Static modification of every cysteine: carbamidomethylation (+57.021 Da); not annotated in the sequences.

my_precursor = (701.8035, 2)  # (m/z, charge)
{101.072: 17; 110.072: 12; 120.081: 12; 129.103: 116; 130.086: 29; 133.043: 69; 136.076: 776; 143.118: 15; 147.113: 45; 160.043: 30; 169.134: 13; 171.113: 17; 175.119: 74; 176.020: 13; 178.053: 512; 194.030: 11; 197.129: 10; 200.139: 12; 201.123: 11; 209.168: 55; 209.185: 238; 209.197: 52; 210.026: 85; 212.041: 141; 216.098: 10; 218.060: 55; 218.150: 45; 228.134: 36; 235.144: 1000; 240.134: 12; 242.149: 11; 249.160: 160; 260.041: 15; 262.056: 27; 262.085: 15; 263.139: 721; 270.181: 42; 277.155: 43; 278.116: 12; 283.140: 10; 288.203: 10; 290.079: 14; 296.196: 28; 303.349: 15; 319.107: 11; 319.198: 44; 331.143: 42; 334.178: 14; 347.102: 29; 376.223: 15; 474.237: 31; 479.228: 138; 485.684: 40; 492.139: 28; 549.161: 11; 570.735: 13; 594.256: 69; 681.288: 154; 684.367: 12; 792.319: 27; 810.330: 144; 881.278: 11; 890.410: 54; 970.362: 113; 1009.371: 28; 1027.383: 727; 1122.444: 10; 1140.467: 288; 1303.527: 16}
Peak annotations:
y1 147.11
y2 218.15
y3 319.20
y4 479.23
y5 594.26
y6 681.29
y7 810.33
y8 970.36
y8++ 485.68
y9 1027.38
y10 1140.47
y10++ 570.74
y11 1303.53
b2 263.14
b3 376.22
y1-H2O 129.10
y1-NH3 130.09
y2-H2O 200.14
y2-NH3 201.12
y7-H2O 792.32
y9-H2O 1009.37
a2 235.14
internal IG-CO 143.12
internal IG 171.11
internal GC 218.06
internal YI-CO 249.16
internal CT 262.09
internal YI 277.16
internal CE 290.08
internal IGC 331.14
internal YIG 334.18
internal GCE 347.10
internal CESD 492.14
imm(C(cam)) 133.04
imm(Y) 136.08
Ranking:
1) VYIGCESDCTAK (very strong, 99%)
Mods: only the fixed ones
Elemental formula: C57H91N15O22S2
Observed mass: 1401.592 Da
Order taken from the database: none

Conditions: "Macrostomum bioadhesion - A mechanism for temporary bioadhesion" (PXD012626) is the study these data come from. The sample was prepared from Macrostomum lignano. Conditions of this sample: strain: DV1; material: tail tissue; extract: deglycosylated. The enzyme used for digestion was trypsin. Instrument and fragmentation method: Q Exactive, HCD.